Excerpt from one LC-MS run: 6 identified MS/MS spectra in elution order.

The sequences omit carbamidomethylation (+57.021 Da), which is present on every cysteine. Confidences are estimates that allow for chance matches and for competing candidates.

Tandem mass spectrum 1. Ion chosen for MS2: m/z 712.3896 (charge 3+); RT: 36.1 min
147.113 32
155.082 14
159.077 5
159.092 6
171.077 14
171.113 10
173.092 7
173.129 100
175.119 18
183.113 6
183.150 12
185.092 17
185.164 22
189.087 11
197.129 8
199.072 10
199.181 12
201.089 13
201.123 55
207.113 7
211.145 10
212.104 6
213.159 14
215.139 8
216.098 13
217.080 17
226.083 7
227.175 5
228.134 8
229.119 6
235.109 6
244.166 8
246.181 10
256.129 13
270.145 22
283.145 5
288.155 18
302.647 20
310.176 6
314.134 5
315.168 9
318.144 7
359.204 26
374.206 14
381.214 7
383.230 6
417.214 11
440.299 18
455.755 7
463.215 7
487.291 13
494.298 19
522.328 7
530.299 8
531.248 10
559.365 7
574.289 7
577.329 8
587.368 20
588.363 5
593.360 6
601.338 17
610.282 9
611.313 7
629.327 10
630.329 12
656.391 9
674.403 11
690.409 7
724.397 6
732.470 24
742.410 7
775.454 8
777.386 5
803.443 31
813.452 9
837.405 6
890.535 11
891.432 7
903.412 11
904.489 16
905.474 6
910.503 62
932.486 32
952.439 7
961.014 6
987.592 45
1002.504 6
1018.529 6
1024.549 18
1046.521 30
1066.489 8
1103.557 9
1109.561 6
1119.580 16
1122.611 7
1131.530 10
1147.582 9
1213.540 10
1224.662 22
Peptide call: RGIIFSEENTPGTPIYIVK at M+1
Confidence: 0.99
Ions assigned:
147.113 → y1
246.181 → y2
522.328 → y4
732.470 → y6
890.535 → y8
987.592 → y9
494.298 → y9++
904.489 → y16++
961.014 → y17++
440.299 → b4
587.368 → b5
674.403 → b6
803.443 → b7
932.486 → b8
1046.521 → b9
1147.582 → b10
574.289 → b10++
656.391 → b6-H2O
1018.529 → a9
1119.580 → a10
256.129 → internal-TPG
374.206 → internal-PIY
487.291 → internal-PIYI
629.327 → internal-PGTPIY
630.329 → internal-PGTPIY M+1

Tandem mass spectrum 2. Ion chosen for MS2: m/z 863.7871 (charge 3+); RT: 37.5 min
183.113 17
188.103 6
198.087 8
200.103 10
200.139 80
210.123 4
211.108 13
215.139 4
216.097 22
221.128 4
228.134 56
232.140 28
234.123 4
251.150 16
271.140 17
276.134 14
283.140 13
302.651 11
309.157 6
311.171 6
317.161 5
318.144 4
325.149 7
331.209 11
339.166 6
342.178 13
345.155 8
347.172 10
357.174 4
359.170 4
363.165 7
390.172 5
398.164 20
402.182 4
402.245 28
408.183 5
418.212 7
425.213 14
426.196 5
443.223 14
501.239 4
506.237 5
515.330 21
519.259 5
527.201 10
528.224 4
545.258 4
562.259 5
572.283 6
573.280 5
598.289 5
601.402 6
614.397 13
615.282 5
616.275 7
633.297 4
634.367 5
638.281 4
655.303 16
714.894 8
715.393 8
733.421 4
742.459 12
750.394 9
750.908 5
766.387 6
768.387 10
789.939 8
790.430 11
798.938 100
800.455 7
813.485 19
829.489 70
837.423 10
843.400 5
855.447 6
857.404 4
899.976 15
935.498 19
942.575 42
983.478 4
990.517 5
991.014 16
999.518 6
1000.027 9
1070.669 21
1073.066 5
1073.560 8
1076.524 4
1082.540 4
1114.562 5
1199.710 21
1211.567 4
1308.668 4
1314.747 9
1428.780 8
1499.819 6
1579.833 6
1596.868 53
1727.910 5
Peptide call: NLNTFQAAMPANDEKISQVIAVGR at M+2
Confidence: 0.99
Ions assigned:
232.140 → y2
331.209 → y3
402.245 → y4
515.330 → y5
614.397 → y6
742.459 → y7
829.489 → y8
942.575 → y9
1070.669 → y10
1199.710 → y11
1314.747 → y12
1428.780 → y13
714.894 → y13++
1499.819 → y14
1596.868 → y15
798.938 → y15++
1727.910 → y16
899.976 → y17++
935.498 → y18++
999.518 → y19++
1073.066 → y20++
228.134 → b2
342.178 → b3
443.223 → b4
1579.833 → y15-NH3
789.939 → y15-H2O++
790.430 → y15-NH3++
855.447 → y16-H2O++
990.517 → y19-H2O++
991.014 → y19-NH3++
210.123 → b2-H2O
211.108 → b2-NH3
325.149 → b3-NH3
425.213 → b4-H2O
426.196 → b4-NH3
572.283 → b5-H2O
843.400 → b8-NH3
200.139 → a2
188.103 → internal-NT-CO
198.087 → internal-NT-H2O
200.103 → internal-QA
216.097 → internal-NT
271.140 → internal-QAA
276.134 → internal-FQ
283.140 → internal-PAN
345.155 → internal-NTF-H2O
347.172 → internal-FQA
363.165 → internal-NTF
398.164 → internal-PAND
402.182 → internal-QAAM
418.212 → internal-FQAA
655.303 → internal-PANDEK
715.393 → y13++ M+1
1000.027 → y19++ M+1
1073.560 → y20++ M+1

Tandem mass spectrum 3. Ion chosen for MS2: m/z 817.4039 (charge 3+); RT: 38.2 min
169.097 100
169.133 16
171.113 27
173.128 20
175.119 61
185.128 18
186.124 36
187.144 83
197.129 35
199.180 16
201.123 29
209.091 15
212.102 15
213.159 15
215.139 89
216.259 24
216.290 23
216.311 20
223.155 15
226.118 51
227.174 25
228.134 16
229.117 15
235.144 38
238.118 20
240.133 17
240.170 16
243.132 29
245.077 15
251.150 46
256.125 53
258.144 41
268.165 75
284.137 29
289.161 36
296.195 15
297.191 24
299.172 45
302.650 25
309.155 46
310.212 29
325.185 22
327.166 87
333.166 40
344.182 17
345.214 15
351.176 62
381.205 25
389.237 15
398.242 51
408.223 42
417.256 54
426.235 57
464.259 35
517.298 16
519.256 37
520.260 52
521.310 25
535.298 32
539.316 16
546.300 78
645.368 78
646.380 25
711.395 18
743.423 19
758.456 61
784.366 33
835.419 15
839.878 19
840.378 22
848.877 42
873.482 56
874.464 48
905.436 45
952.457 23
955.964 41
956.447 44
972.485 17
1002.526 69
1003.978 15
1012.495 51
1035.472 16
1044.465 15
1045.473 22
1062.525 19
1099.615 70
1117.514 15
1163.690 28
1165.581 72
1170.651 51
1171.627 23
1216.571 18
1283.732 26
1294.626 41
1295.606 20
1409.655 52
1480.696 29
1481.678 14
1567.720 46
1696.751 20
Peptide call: TGPAVLTIESADEYEDIVEKNR at M+1
Confidence: 0.90
Ions assigned:
175.119 → y1
289.161 → y2
417.256 → y3
546.300 → y4
645.368 → y5
758.456 → y6
873.482 → y7
1002.526 → y8
1165.581 → y9
1294.626 → y10
1409.655 → y11
1480.696 → y12
1567.720 → y13
784.366 → y13++
1696.751 → y14
848.877 → y14++
905.436 → y15++
955.964 → y16++
1012.495 → y17++
256.125 → b3
327.166 → b4
426.235 → b5
539.316 → b6
839.878 → y14-H2O++
840.378 → y14-NH3++
1003.978 → y17-NH3++
238.118 → b3-H2O
309.155 → b4-H2O
408.223 → b5-H2O
521.310 → b6-H2O
228.134 → a3
299.172 → a4
398.242 → a5
226.118 → internal-GPA
268.165 → internal-PAV
325.185 → internal-GPAV
344.182 → internal-TIE

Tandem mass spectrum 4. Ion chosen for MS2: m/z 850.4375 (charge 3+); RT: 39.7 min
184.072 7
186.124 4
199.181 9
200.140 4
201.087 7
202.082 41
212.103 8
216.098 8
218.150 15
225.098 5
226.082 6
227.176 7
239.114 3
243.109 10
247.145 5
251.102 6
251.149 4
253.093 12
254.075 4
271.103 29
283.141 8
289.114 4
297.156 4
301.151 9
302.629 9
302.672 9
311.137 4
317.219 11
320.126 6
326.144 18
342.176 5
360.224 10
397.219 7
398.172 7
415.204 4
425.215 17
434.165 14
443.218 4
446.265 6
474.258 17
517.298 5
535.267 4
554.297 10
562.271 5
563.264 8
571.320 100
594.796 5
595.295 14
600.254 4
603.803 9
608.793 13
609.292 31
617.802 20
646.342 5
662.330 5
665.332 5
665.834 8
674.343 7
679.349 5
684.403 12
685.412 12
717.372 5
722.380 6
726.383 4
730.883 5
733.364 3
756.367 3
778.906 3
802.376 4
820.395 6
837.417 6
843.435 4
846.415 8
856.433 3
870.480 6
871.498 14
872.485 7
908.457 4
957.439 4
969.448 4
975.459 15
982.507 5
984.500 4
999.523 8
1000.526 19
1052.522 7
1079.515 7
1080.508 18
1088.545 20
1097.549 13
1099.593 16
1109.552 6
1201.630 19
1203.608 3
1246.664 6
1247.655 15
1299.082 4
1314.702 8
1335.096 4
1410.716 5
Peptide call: QNVTHVASPYHILLEEAEAEVAK at M+1
Confidence: 0.99
Ions assigned:
218.150 → y2
317.219 → y3
446.265 → y4
517.298 → y5
646.342 → y6
717.372 → y7
846.415 → y8
975.459 → y9
1088.545 → y10
1201.630 → y11
1314.702 → y12
726.383 → y13++
856.433 → y15++
243.109 → b2
342.176 → b3
443.218 → b4
679.349 → b6
837.417 → b8
1097.549 → b10
617.802 → b11++
674.343 → b12++
730.883 → b13++
200.140 → y2-H2O
415.204 → y8-NH3++
957.439 → y9-H2O
225.098 → b2-H2O
226.082 → b2-NH3
425.215 → b4-H2O
562.271 → b5-H2O
563.264 → b5-NH3
662.330 → b6-NH3
733.364 → b7-NH3
820.395 → b8-NH3
1079.515 → b10-H2O
1080.508 → b10-NH3
608.793 → b11-H2O++
609.292 → b11-NH3++
665.332 → b12-H2O++
665.834 → b12-NH3++
722.380 → b13-NH3++
778.906 → b14-NH3++
843.435 → b15-NH3++

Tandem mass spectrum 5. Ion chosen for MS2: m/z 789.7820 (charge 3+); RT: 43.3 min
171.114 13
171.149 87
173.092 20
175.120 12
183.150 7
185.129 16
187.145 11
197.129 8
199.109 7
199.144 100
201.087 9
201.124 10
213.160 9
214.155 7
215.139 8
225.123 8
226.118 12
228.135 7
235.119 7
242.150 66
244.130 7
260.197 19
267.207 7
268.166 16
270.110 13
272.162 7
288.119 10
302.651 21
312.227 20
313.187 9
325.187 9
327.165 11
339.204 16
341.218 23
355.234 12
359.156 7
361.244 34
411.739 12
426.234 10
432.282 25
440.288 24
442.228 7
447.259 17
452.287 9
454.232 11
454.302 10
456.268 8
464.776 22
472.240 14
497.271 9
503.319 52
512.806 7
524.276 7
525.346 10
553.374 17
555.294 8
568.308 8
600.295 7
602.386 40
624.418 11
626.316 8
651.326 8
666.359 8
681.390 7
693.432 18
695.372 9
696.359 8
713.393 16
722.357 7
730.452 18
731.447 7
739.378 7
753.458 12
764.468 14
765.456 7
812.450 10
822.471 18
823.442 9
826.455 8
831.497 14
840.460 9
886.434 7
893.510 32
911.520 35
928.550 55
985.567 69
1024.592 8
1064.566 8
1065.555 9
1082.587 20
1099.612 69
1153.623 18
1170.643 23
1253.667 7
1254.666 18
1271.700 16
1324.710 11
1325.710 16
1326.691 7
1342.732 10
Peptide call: VVLQLAESALATANGPTQVAATLK at M+1
Confidence: 0.99
Ions assigned:
260.197 → y2
361.244 → y3
432.282 → y4
503.319 → y5
602.386 → y6
730.452 → y7
831.497 → y8
928.550 → y9
464.776 → y9++
985.567 → y10
1099.612 → y11
1170.643 → y12
1271.700 → y13
1342.732 → y14
199.144 → b2
312.227 → b3
440.288 → b4
553.374 → b5
753.458 → b7
911.520 → b9
1024.592 → b10
456.268 → y9-NH3++
1082.587 → y11-NH3
1153.623 → y12-NH3
1254.666 → y13-NH3
1324.710 → y14-H2O
1325.710 → y14-NH3
822.471 → b8-H2O
893.510 → b9-H2O
171.149 → a2
171.114 → internal-VA
173.092 → internal-AT
185.129 → internal-LA
187.145 → internal-TL-CO
197.129 → internal-TL-H2O
199.109 → internal-PT
201.087 → internal-AE
213.160 → internal-VL
214.155 → internal-LQ-CO
215.139 → internal-TL
226.118 → internal-ATA-H2O
228.135 → internal-QV
242.150 → internal-LQ
244.130 → internal-ATA
270.110 → internal-AES-H2O
272.162 → internal-SAL
288.119 → internal-AES
313.187 → internal-QLA
327.165 → internal-PTQ
341.218 → internal-VLQ
355.234 → internal-LQL
359.156 → internal-AESA
426.234 → internal-PTQV
442.228 → internal-QLAE
454.302 → internal-VLQL
497.271 → internal-PTQVA
568.308 → internal-PTQVAA

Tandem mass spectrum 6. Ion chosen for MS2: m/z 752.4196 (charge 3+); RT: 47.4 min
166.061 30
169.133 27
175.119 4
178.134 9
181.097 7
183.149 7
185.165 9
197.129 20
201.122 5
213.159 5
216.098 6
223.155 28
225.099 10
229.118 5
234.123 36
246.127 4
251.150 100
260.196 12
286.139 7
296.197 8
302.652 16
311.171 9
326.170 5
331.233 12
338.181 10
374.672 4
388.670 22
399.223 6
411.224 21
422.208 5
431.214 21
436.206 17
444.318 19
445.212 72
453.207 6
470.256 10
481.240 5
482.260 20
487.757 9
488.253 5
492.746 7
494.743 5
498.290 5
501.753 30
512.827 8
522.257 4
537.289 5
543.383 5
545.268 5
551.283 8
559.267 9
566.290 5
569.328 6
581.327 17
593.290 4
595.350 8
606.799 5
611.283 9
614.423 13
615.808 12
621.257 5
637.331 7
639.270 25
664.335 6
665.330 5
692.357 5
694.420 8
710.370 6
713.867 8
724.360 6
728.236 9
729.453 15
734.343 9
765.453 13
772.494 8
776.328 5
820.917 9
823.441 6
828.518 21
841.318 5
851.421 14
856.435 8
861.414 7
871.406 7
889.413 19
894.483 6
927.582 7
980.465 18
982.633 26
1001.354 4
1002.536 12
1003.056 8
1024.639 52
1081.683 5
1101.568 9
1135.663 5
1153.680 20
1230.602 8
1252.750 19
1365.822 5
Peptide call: LHSDLADHLVEPVVDAVLAIK at M+1
Confidence: 0.99
Ions assigned:
260.196 → y2
331.233 → y3
444.318 → y4
543.383 → y5
614.423 → y6
729.453 → y7
828.518 → y8
927.582 → y9
1024.639 → y10
512.827 → y10++
1153.680 → y11
1252.750 → y12
1365.822 → y13
251.150 → b2
338.181 → b3
453.207 → b4
566.290 → b5
637.331 → b6
889.413 → b8
445.212 → b8++
501.753 → b9++
1101.568 → b10
551.283 → b10++
1230.602 → b11
615.808 → b11++
664.335 → b12++
713.867 → b13++
820.917 → b15++
856.435 → b16++
1135.663 → y11-H2O
734.343 → b7-H2O
871.406 → b8-H2O
436.206 → b8-H2O++
492.746 → b9-H2O++
606.799 → b11-H2O++
223.155 → a2
861.414 → a8
169.133 → internal-PV-CO
185.165 → internal-LV-CO
197.129 → internal-PV
201.122 → internal-DL-CO
213.159 → internal-LV
225.099 → internal-HS
229.118 → internal-DL
286.139 → internal-VDA
296.197 → internal-PVV
326.170 → internal-VEP
399.223 → internal-DAVL
411.224 → internal-PVVD
482.260 → internal-PVVDA
581.327 → internal-PVVDAV

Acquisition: Sample organism: Echinococcus multilocularis. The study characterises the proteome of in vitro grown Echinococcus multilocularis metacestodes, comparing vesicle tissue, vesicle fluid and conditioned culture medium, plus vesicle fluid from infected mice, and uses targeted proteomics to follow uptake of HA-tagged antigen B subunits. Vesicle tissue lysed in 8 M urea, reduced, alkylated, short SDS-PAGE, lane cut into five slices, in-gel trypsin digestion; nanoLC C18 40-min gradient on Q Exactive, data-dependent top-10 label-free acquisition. Proteolysis was carried out with trypsin. MS/MS fragmentation: HCD.